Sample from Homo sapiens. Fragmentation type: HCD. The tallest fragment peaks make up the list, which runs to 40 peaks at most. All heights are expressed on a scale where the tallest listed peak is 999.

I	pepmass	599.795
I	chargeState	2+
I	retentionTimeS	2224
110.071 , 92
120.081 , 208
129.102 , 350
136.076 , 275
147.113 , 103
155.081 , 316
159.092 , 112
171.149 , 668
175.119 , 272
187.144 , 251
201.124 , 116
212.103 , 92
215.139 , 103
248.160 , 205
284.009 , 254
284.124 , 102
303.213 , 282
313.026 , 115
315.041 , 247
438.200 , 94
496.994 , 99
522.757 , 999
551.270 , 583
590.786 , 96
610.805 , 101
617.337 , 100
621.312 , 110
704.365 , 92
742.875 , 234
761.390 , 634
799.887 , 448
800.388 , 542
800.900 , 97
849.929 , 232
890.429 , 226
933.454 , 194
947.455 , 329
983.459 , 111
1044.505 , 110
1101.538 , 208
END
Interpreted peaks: 175.119 = y1+ +R | 303.213 = y2+ +K | 617.337 = y6+ | 704.365 = y7+ +S | 761.390 = y8+ +G | 890.429 = y9+ +E | 947.455 = y10+ +G | 1044.505 = y11+ +P | 522.757 = y11++ | 1101.538 = y12+ +G | 551.270 = y12++ | 155.081 = b2+ +PG | 438.200 = b5+ +PGE | 590.786 = parent-H2O++ | 212.103 = int GPG | 284.124 = int PGE
Rank 1: PGPGEGSAGGEKR [99%]
Chemical formula: C48H79N17O19
Theoretical neutral mass: 1197.5738 Da
Explained intensity: 46%
Cleavages seen: 9 of 12
Protein match: Transcription intermediary factor 1-beta (TRIM28, Q13263)
Protein positions: 20-32
Species: Homo sapiens
Observed mass: 1197.575 Da
Residues whose order the peaks leave open: A8-E11